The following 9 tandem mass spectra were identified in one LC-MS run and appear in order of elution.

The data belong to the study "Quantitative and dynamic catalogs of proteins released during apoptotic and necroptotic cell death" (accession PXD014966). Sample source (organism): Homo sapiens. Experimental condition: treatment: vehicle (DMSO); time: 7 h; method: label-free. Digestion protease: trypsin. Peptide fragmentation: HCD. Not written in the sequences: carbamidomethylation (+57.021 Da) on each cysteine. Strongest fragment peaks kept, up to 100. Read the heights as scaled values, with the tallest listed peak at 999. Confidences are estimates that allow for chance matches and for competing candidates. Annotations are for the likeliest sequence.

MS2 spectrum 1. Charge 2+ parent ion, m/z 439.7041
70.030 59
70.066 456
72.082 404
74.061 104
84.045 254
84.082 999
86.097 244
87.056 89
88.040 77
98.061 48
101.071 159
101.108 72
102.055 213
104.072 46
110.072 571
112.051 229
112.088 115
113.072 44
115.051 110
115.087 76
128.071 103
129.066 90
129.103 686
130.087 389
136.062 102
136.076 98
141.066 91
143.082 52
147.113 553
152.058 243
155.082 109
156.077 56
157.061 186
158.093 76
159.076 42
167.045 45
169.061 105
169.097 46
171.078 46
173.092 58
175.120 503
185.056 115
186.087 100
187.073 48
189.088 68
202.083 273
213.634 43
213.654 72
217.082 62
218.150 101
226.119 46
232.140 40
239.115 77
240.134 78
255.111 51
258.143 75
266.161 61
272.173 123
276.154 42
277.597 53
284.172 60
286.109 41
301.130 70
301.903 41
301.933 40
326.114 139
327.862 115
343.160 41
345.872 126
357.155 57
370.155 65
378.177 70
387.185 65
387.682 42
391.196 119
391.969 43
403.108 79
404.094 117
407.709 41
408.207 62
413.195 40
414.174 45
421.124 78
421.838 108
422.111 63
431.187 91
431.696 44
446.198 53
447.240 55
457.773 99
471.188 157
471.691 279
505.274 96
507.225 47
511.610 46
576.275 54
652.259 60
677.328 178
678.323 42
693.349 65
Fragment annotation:
y1 +K	147.113
y2 +H	284.172
y3 +Y	447.240
y4 +E	576.275
y5 +T	677.328
b2 +SN	202.083
y1-H2O	129.103
y1-NH3	130.087
y2-H2O	266.161
y6-H2O(2+)	387.185
b2-NH3	185.056
immonium T	74.061
immonium E-H2O	84.045
immonium K-NH3	84.082
immonium N	87.056
immonium K	101.108
immonium E	102.055
immonium H	110.072
immonium Y	136.076
Peptide: SNTEYHK
Certainty: 0.98
Modified residues: none
Cleavages seen: 5 of 6
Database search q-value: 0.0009
Species: Homo sapiens

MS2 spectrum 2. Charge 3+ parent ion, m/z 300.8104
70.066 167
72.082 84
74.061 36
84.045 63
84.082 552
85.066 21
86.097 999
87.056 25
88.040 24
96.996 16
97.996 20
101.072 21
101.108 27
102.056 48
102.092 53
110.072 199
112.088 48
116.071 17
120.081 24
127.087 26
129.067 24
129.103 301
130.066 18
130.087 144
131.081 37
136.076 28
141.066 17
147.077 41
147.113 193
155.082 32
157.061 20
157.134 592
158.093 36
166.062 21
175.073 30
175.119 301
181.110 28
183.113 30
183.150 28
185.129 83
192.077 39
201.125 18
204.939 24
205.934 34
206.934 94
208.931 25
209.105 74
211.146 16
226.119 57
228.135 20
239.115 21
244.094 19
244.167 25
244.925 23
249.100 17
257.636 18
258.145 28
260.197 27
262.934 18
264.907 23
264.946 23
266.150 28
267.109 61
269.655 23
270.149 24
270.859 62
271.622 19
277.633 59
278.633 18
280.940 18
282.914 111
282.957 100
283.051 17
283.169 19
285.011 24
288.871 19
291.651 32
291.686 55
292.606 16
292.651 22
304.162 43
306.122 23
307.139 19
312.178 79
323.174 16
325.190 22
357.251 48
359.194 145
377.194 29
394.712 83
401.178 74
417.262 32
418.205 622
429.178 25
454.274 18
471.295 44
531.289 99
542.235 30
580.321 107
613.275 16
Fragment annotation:
y1 +R	175.119
y2 +H	312.178
y4 +DD	542.235
y4(2+)	271.622
y5 +A	613.275
y5(2+)	307.139
b2 +LS	201.125
b4 +SA	359.194
y1-NH3	158.093
b2-H2O	183.113
b3-H2O	270.149
immonium L/I	86.097
immonium D	88.040
immonium H	110.072
immonium R-NH3	112.088
Peptide: LSSADDHR
Certainty: 0.95
Modified residues: none
Cleavages seen: 5 of 7
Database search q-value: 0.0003
Species: Homo sapiens

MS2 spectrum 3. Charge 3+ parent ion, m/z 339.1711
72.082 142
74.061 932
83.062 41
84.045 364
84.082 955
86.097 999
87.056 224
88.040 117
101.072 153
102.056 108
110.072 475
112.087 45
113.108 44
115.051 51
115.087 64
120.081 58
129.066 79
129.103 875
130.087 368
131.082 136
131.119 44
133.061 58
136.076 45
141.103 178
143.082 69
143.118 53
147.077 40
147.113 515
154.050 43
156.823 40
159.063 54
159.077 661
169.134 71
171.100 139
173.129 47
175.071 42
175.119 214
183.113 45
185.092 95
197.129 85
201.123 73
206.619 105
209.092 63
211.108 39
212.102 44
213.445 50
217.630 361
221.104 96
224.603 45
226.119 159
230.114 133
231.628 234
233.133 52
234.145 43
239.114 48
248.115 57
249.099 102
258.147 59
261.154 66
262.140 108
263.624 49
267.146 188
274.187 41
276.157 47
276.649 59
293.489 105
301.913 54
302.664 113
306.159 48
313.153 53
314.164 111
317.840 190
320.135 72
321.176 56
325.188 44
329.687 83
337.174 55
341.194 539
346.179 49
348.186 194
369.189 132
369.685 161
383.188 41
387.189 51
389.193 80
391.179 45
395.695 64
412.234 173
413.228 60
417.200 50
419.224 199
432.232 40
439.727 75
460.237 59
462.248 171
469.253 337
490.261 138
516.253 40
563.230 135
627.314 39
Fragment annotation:
y1 +K	147.113
y1(2+)	74.061
y2 +N	261.154
y2(2+)	131.082
y3 +S	348.186
y4 +A	419.224
y5 +A	490.261
y6 +H	627.314
y6(2+)	314.164
b3 +M[Oxidation]LQ	389.193
b4(2+) +H	263.624
y1-H2O	129.103
y1-NH3	130.087
y7-H2O(2+)	369.189
y7-NH3(2+)	369.685
b2-CH4SO	197.129
b3-CH4SO	325.188
b4-CH4SO	462.248
a2	233.133
precursor-CH4SO(3+)	317.840
internal AAS-H2O	212.102
internal AAS	230.114
immonium Q-NH3	84.045
immonium K-NH3	84.082
immonium L/I	86.097
immonium N	87.056
immonium Q	101.072
immonium H	110.072
Peptide: M[Oxidation]LQHAASNK
Certainty: 0.99
Modified residues: oxidation on M1
Cleavages seen: 6 of 8
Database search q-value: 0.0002
Species: Homo sapiens

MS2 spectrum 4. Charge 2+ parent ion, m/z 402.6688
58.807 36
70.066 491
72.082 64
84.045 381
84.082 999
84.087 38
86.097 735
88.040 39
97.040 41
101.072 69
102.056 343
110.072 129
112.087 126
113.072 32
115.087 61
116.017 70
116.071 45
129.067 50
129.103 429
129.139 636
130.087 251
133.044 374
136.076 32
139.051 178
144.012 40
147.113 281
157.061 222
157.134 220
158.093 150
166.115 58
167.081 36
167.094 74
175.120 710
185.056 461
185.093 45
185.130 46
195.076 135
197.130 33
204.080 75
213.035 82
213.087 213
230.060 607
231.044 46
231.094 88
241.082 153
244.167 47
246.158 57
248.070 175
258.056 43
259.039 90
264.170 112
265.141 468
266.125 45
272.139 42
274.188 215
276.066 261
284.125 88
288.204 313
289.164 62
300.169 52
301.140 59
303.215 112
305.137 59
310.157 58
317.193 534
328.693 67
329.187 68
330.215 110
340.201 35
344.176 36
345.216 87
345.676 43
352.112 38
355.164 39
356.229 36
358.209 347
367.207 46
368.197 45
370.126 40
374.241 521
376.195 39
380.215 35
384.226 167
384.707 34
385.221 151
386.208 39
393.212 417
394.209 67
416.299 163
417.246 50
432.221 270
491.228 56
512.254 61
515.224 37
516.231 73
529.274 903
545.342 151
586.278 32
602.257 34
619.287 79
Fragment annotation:
y1 +R	175.120
y2 +A	246.158
y3 +A	317.193
y4 +D	432.221
y5 +P	529.274
y5(2+)	265.141
b2 +CD	276.066
y1-NH3	158.093
y3-NH3	300.169
b2-H2O	258.056
a1	133.044
a2	248.070
internal PDA	284.125
internal PDAA	355.164
immonium P	70.066
immonium D	88.040
immonium R-NH3	112.087
Peptide: CDPDAAR
Certainty: 0.99
Modified residues: only the fixed ones
Cleavages seen: 5 of 6
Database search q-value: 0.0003
Species: Homo sapiens

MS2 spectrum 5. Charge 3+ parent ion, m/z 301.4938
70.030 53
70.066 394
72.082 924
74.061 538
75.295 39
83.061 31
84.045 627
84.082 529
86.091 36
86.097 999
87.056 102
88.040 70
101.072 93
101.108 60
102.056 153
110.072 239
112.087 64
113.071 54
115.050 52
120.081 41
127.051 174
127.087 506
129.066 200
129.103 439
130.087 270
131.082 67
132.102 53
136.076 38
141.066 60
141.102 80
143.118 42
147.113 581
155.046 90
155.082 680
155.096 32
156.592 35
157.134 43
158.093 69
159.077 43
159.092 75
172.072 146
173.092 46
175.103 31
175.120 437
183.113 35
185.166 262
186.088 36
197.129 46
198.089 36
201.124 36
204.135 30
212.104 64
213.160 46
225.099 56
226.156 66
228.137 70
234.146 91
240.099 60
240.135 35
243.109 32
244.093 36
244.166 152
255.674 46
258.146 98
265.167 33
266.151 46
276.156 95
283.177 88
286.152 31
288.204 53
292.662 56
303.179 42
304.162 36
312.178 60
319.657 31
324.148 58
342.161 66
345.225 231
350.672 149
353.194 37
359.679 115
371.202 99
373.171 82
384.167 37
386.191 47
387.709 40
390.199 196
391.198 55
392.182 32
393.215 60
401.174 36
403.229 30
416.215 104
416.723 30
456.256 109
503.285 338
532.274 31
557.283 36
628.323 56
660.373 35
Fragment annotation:
y1 +L	132.102
y4 +RED	532.274
y5 +K	660.373
y6(2+) +N	387.709
y7(2+) +G	416.215
b2 +AG	129.066
b3 +N	243.109
b4 +K	371.202
b7(2+) +RED	386.191
b3-H2O	225.099
b4-H2O	353.194
a2	101.072
immonium E-H2O	84.045
immonium K-NH3	84.082
immonium L/I	86.097
immonium N	87.056
immonium D	88.040
immonium K	101.108
immonium E	102.056
immonium R-NH3	112.087
Peptide: AGNKREDL
Certainty: 0.90
Modified residues: none
Cleavages seen: 5 of 7
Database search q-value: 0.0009
Species: Homo sapiens

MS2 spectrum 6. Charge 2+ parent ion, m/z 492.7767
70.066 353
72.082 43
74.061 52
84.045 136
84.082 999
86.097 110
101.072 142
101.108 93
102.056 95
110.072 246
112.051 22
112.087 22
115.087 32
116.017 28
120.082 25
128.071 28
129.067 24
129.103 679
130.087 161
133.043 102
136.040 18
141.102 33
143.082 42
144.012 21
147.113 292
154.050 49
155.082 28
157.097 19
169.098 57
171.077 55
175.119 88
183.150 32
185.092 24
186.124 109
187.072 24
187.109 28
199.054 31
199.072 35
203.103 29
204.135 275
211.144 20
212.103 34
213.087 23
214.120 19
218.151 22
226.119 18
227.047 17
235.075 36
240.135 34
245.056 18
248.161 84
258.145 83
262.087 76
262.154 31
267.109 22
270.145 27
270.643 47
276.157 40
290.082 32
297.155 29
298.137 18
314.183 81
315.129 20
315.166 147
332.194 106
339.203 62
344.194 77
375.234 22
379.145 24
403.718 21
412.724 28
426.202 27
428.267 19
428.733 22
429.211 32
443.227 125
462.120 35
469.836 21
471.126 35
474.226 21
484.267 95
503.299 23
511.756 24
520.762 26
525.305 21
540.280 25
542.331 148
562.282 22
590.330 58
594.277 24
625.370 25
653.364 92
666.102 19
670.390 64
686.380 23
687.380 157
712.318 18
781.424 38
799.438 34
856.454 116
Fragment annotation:
y1 +K	147.113
y2 +G	204.135
y3 +Q	332.194
y5 +PI	542.331
y7 +GA	670.390
y8 +E	799.438
y9 +G	856.454
y9(2+)	428.733
b2 +KG	186.124
b3 +E	315.166
b5 +GA	443.227
b6 +P	540.280
b6(2+)	270.643
b7 +I	653.364
b8 +Q	781.424
y1-H2O	129.103
y1-NH3	130.087
y2-NH3	187.109
y3-H2O	314.183
y5-NH3	525.305
b2-NH3	169.098
b3-H2O	297.155
b3-NH3	298.137
b5-NH3	426.202
a1	101.108
a7	625.370
precursor-NH3(2+)	484.267
internal GAP	226.119
internal GEGA	315.129
internal PIQ	339.203
immonium P	70.066
immonium E-H2O	84.045
immonium K-NH3	84.082
immonium L/I	86.097
immonium Q	101.072
immonium E	102.056
Peptide: KGEGAPIQGK
Certainty: 0.99
Modified residues: none
Cleavages seen: 8 of 9
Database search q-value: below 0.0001
Species: Homo sapiens

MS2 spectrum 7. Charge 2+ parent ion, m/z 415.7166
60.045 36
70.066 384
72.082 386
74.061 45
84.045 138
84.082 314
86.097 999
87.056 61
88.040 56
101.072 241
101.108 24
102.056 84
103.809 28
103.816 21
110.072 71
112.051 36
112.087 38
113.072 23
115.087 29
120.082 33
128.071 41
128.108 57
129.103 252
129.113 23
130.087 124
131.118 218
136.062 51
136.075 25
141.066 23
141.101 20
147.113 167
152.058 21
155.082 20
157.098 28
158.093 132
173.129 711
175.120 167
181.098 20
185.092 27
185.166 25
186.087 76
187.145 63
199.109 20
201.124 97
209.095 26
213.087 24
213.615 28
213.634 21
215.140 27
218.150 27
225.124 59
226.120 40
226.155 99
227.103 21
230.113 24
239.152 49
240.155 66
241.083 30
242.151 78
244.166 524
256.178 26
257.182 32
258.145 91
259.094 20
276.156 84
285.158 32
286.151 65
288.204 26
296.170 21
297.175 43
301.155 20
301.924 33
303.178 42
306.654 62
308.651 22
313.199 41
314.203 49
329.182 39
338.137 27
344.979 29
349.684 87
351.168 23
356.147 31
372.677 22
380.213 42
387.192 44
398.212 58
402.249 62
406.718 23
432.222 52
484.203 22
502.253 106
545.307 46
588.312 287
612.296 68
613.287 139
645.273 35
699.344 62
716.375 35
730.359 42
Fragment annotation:
y1 +K	147.113
y2 +E	276.156
y4 +PE	502.253
b2 +SI	201.124
b3 +Q	329.182
y1-H2O	129.103
y1-NH3	130.087
y2-H2O	258.145
y3-H2O	387.192
y5-H2O	612.296
y5-NH3	613.287
y5-H2O(2+)	306.654
a1	60.045
a2	173.129
precursor-H2O(2+)	406.718
internal PEE-H2O	338.137
internal PEE	356.147
internal QPEE	484.203
immonium P	70.066
immonium E-H2O	84.045
immonium K-NH3	84.082
immonium L/I	86.097
immonium Q	101.072
immonium K	101.108
immonium E	102.056
Peptide: SIQPEEK
Certainty: 0.90
Modified residues: none
Cleavages seen: 4 of 6
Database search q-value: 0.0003
Species: Homo sapiens

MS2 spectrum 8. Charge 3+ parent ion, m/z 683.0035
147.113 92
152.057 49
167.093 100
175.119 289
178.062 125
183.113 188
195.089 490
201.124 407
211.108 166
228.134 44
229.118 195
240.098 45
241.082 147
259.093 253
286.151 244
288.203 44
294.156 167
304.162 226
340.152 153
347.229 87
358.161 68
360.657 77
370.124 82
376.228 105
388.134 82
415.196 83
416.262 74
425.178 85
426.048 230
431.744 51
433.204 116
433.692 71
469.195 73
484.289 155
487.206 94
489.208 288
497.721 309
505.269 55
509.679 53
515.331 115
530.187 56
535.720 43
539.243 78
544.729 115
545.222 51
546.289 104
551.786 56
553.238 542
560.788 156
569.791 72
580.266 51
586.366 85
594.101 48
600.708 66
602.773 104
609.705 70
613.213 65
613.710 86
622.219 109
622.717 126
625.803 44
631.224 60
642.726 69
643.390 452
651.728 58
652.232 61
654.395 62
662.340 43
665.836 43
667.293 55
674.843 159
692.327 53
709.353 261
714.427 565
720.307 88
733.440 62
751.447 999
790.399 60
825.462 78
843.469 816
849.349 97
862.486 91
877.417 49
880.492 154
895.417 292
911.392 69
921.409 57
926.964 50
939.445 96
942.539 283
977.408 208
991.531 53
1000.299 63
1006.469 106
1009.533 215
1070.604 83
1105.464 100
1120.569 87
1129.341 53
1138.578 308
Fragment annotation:
y1 +R	175.119
y2 +L	288.203
y3 +Q	416.262
y4 +V	515.331
y5 +A	586.366
y6 +G	643.390
y7 +A	714.427
y8 +E	843.469
y9 +V	942.539
y10 +Q	1070.604
y14(2+)	790.399
y17(2+) +VSS	926.964
b2 +GH	195.089
b3 +V	294.156
b7	720.307
b7(2+)	360.657
b8 +E	849.349
b8(2+)	425.178
b9 +Q	977.408
b9(2+)	489.208
b10 +Q	1105.464
b10(2+)	553.238
b11(2+) +V	602.773
b12(2+) +E	667.293
y8-H2O	825.462
b10-NH3(2+)	544.729
a2	167.093
internal GAV	228.134
Peptide: GHVSSHDEQQVEAGAVQLR
Certainty: 0.99
Modified residues: none
Cleavages seen: 15 of 18
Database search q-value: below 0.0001
Species: Homo sapiens
Apparently also in the isolation window: EVEEEPGIHSLK, charge 2, m/z 683.85; its peaks: y1 147.113, b2 229.118, y3 347.229, b3 358.161, y4 484.289, b4 487.206, y6 654.395, y7 751.447, y8 880.492, y9 1009.533, y10 1138.578

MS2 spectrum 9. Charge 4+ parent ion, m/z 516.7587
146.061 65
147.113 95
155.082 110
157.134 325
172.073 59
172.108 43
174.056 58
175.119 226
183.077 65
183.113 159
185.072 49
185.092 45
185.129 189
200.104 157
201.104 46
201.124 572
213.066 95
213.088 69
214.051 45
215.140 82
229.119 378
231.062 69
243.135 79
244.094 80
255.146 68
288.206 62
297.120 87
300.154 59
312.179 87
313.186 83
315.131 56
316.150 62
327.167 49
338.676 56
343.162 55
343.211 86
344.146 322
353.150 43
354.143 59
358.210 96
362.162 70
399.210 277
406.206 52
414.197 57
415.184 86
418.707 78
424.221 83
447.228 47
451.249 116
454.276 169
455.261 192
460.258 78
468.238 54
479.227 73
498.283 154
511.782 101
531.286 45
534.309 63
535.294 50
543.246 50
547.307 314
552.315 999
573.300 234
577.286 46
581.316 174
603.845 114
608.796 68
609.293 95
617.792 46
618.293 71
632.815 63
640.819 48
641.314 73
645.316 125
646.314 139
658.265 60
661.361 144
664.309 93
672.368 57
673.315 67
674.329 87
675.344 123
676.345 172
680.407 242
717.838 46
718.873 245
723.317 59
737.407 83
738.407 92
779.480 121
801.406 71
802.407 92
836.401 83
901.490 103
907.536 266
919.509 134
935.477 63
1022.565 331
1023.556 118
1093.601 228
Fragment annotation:
y1 +R	175.119
y3 +AP	343.211
y3(2+)	172.108
y5 +TE	573.300
y6 +V	672.368
b7	723.317
b7(2+)	362.162
b8 +L	836.401
b8(2+)	418.707
b9 +V	935.477
b9(2+)	468.238
b12(2+) +SPD	617.792
b13(2+) +G	646.314
y2-NH3	255.146
b12-H2O(2+)	608.796
b12-H2O(2+) iso1	609.293
Peptide: HRDGGEALVSPDGTVTEAPR
Certainty: 0.90
Modified residues: none
Cleavages seen: 9 of 19
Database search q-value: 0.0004
Species: Homo sapiens
Apparently also in the isolation window: IDDIADGAVKPPPNK, charge 3, m/z 517.28; its peaks: y1 147.113, b2 229.119, b3 344.146, y3 358.210, y4 455.261, y5 552.315, y6 680.407, y7 779.480, y9 907.536, y10 1022.565, y11 1093.601